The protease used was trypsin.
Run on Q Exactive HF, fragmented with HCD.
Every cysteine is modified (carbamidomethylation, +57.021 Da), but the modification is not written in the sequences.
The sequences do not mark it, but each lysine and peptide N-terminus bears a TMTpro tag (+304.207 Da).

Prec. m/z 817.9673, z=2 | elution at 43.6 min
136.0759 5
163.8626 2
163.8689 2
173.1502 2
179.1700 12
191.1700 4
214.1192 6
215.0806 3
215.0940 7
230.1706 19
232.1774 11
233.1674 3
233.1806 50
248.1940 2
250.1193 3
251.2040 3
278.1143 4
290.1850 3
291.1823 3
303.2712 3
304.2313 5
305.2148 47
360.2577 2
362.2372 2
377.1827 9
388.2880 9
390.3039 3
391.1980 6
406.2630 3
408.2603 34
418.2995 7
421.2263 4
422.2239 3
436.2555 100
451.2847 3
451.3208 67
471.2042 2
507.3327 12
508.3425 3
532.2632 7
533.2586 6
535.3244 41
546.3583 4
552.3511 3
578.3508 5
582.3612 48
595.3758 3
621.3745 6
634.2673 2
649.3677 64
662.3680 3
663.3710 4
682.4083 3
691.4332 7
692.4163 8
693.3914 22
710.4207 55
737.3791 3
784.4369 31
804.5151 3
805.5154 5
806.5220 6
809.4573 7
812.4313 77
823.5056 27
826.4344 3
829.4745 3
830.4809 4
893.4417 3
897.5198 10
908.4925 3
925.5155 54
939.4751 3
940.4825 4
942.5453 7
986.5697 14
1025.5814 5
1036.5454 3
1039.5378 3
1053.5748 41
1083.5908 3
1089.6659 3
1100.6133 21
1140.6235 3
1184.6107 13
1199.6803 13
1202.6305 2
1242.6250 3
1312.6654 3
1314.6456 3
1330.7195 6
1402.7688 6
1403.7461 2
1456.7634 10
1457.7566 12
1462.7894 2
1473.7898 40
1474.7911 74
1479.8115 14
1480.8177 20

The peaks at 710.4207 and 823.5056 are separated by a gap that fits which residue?
It works out to 113.0849, which fits leucine or isoleucine (L/I) (residue mass 113.0841).

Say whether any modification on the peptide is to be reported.
No modifications to list.

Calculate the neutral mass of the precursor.
In daltons, 1633.920, from (m/z − 1.00728) × 2.

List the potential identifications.
1. MVNYIQMK, probability 0.99

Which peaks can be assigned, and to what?
y1 +K = 451.3208; y2 +M = 582.3612; y3 +Q = 710.4207; y4 +I = 823.5056; y5 +Y = 986.5697; y6 +N = 1100.6133; y7 +V = 1199.6803; b1 +M = 436.2555; b2 +V = 535.3244; b3 +N = 649.3677; b4 +Y = 812.4313; b5 +I = 925.5155; b6 +Q = 1053.5748; b7 +M = 1184.6107; y3-NH3 = 693.3914; y6-NH3 = 1083.5908; b5-NH3 = 908.4925; b6-NH3 = 1036.5454; a1 = 408.2603; a2 = 507.3327; a3 = 621.3745; a4 = 784.4369; a5 = 897.5198; a6 = 1025.5814; precursor-NH3++ = 809.4573; VN internal = 214.1192; NY-CO internal = 250.1193; NY internal = 278.1143; VNY internal = 377.1827; NYI internal = 391.1980; Imm-Y = 136.0759; intact tag = 305.2148

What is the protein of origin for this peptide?
Twinfilin-2 (TWF2, Q6IBS0), residues 197 to 204.

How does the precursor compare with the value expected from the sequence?
Error +1.2 ppm vs. calculated m/z 817.9663.

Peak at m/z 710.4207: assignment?
The ion y3 accounts for m/z 710.4207: the last 3 residues (QMK), charge 1+.